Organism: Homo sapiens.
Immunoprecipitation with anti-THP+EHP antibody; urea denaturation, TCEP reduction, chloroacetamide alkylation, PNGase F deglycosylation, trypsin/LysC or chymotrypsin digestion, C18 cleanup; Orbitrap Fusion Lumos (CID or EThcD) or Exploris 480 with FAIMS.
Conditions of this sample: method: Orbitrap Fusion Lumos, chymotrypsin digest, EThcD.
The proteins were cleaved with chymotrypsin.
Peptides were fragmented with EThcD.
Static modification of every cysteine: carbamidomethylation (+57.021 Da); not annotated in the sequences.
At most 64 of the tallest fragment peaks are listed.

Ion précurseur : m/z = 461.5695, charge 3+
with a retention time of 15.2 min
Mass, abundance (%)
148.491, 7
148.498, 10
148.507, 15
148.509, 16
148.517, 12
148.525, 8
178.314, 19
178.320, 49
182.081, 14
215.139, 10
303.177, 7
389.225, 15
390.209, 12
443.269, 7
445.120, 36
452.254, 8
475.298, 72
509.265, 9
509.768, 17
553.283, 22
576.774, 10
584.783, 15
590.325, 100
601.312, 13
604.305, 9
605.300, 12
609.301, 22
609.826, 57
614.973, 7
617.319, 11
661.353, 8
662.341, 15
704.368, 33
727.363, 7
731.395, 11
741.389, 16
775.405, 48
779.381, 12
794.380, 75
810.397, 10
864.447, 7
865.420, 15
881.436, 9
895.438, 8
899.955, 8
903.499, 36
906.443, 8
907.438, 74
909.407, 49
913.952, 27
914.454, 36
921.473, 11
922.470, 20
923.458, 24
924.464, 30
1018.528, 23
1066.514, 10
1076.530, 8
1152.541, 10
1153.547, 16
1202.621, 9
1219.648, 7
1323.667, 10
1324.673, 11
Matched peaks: 182.081 y(1), 215.139 b(2), 475.298 c(4), 576.774 z(10)++, 584.783 y(10)++, 590.325 c(5), 601.312 b(11)++, 609.826 c(11)++, 704.368 c(6), 794.380 z(7), 810.397 y(7), 909.407 z(8), 1066.514 z(9)+H, 1152.541 z(10), 1153.547 z(10)+H
Call: TISRDNSQSIVY
Conf.: very likely, 90%
Also possible: none
Modifications: none
Elemental formula: C58H95N17O22
Intensity explained: 37%
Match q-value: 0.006
Precursor neutral mass: 1381.687 Da
Order not shown by the fragments: T1-I2, S3-R4, S7-V11